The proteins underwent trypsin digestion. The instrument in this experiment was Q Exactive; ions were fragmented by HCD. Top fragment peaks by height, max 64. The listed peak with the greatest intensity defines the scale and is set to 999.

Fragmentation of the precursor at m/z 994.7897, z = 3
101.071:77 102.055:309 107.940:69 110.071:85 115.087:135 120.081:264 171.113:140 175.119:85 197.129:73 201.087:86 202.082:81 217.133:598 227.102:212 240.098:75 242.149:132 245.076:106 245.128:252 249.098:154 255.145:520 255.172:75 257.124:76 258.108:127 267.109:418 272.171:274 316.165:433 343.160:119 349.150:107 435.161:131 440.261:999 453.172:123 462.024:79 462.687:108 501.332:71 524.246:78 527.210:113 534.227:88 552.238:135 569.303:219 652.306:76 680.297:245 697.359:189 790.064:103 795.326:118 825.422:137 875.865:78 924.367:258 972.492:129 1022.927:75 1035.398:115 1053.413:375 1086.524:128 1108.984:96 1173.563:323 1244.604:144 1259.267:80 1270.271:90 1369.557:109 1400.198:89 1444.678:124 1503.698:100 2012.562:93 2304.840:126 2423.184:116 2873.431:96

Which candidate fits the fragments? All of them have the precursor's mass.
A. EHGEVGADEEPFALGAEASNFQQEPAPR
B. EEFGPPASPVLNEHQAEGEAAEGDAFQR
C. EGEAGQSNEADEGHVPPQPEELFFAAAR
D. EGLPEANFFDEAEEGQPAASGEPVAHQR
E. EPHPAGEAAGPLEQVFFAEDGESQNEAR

Answer: A
Ion types: b and y; matched: 20 for A, 1 for B, 1 for C, 1 for D and 3 for E.

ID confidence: 99%
Assigned peaks: 101.071 imm Q; 102.055 a1; 110.071 imm H; 120.081 imm F; 171.113 int(LG); 175.119 y1; 201.087 int(AE); 202.082 int(SN); 217.133 int(PF-CO); 227.102 int(EP); 240.098 int(QE-H2O); 242.149 int(ALG); 245.076 int(DE); 245.128 int(PF); 249.098 b2-H2O; 255.145 y2-NH3; 257.124 int(QQ); 258.108 int(QE); 267.109 b2; 272.171 y2; 316.165 int(PFA); 343.160 int(GEVG); 349.150 int(SNF); 435.161 b4-H2O; 440.261 y4; 453.172 b4; 462.687 b9(2+); 524.246 a5; 527.210 b10(2+); 534.227 b5-H2O; 552.238 b5; 569.303 y5; 652.306 a7; 680.297 b7; 697.359 y6; 795.326 b8; 825.422 y7; 924.367 b9; 972.492 y8; 1035.398 b10-H2O; 1053.413 b10; 1086.524 y9; 1173.563 y10; 1244.604 y11; 1444.678 y13